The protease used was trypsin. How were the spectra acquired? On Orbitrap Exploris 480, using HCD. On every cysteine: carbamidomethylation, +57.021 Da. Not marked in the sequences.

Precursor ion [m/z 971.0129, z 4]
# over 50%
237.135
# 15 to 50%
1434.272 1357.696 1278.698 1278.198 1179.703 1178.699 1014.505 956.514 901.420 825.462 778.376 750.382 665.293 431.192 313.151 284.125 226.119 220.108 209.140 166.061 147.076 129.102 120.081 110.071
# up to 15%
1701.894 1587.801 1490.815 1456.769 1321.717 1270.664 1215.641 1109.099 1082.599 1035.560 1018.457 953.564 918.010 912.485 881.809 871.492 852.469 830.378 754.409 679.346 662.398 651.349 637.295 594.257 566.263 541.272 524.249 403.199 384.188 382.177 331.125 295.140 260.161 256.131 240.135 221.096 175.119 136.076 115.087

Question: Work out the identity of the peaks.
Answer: 110.071 (immonium H), 120.081 (immonium F), 136.076 (immonium Y), 175.119 (y1), 209.140 (a2), 226.119 (internal PQ), 237.135 (b2), 284.125 (internal PGE), 295.140 (internal PQS-H2O), 313.151 (internal PQS), 382.177 (internal FYA), 431.192 (internal PGEF), 594.257 (internal PGEFY), 651.349 (internal PQSPQI), 662.398 (y5), 665.293 (internal PGEFYA), 679.346 (y11 2+), 825.462 (y6), 830.378 (b7), 852.469 (y21 3+), 901.420 (b8), 953.564 (y7), 956.514 (y24 3+), 1014.505 (b9), 1035.560 (y17 2+), 1082.599 (y8), 1109.099 (y18 2+), 1215.641 (y31 3+), 1270.664 (y10), 1278.198 (y21 2+), 1278.698 (y21 2+ isotope), 1321.717 (y22 2+), 1357.696 (y11), 1434.272 (y24 2+), 1456.769 (y12), 1490.815 (y25 2+), 1587.801 (y13)

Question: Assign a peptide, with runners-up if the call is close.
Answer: VHPGEFYALPQSPQIFKQLLMVSGMEKYFQIVR [99%]

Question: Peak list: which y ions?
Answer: y1, y5, y6, y7, y8, y10, y11, y12, y13, y17, y18, y21, y22, y24, y25 and y31.